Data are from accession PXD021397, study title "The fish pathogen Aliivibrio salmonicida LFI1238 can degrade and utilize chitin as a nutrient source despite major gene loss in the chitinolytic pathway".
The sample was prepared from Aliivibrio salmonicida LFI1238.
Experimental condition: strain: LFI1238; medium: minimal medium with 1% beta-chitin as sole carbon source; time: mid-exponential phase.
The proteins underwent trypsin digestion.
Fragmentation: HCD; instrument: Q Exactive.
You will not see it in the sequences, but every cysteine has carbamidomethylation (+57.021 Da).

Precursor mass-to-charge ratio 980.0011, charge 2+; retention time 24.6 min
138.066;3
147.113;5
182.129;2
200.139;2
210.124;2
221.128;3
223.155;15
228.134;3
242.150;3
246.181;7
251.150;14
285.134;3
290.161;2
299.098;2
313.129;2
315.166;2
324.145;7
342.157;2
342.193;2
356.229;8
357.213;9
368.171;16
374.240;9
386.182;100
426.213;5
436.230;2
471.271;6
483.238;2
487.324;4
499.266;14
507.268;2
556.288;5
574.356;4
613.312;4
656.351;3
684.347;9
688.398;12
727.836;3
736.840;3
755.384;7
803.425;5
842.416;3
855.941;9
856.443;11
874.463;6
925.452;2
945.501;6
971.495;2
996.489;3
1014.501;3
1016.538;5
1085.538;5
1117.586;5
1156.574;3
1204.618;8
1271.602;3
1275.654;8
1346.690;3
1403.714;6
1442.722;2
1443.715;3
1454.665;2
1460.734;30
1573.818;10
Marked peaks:
* 386.182 = b3
* 1460.734 = y16
* 368.171 = b3-H2O
* 223.155 = internal HI-CO
* 499.266 = b4
* 251.150 = internal HI
* 688.398 = y6
* 856.443 = y18²⁺ 13C
* 1573.818 = y17
* 374.240 = y3
* 684.347 = b7
* 357.213 = y3-NH3
* 855.941 = y18²⁺
* 1275.654 = y13
* 356.229 = y3-H2O
* 1204.618 = y12
* 246.181 = y2
* 755.384 = b8
* 1403.714 = y15
* 471.271 = a4
* 945.501 = y9
* 874.463 = y8
* 147.113 = y1
* 1016.538 = y10
* 803.425 = y7
* 1085.538 = b12
* 1117.586 = y11
* 556.288 = b5
* 574.356 = y5
* 613.312 = b6
* 487.324 = y4
* 285.134 = internal FH
* 1014.501 = b11
* 1271.602 = b14
* 656.351 = a7
* 1443.715 = y16-NH3
* 221.128 = a2
* 228.134 = internal QV
* 727.836 = b16-H2O²⁺
* 736.840 = b16²⁺
* 996.489 = b11-H2O
* 242.150 = internal IQ
* 1156.574 = b13
* 842.416 = b9
* 1346.690 = y14
* 971.495 = p-NH3²⁺
* 200.139 = internal QV-CO
* 925.452 = b10-H2O
* 315.166 = internal NSI
* 1454.665 = b16-H2O
* 1442.722 = y16-H2O
Call: TFHIGGAASTAAADNSIQVK, 0.99
Monoisotopic mass: 1957.9858 Da; Precursor mass error: +1.0 ppm; Bonds covered: 18 of 19; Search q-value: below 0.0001; Observed mass: 1957.988 Da